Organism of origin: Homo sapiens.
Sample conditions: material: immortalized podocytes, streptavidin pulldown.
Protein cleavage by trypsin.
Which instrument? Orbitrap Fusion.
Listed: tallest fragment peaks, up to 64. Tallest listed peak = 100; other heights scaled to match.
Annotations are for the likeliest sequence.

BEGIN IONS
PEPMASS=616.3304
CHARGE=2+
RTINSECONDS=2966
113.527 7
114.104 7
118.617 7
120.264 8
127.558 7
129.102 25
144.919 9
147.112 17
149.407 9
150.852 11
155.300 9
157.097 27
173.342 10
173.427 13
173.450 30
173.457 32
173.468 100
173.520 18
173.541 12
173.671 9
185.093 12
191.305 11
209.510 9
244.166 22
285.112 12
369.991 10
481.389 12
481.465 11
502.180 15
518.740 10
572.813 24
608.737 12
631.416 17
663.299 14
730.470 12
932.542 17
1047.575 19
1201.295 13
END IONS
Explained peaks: y1 +K at 147.112, y6 at 631.416, y7 +V at 730.470, y9 +SD at 932.542, y10 +D at 1047.575, y11²⁺ +P at 572.813, b2 +SP at 185.093, b5 +DSD at 502.180, y1-H2O at 129.102, a2 at 157.097
Possible sequences: {"SPDSDVAATLKK": "99%"}
PTMs: none
Chemical formula: C52H90N14O20
Precursor error: +0.5 ppm
Share of listed intensity explained: 30%
Backbone bonds with an ion: 6 of 11
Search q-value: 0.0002
Source protein: Eukaryotic translation initiation factor 5B (EIF5B, O60841)
Protein's organism: Homo sapiens
Measured neutral mass: 1230.646 Da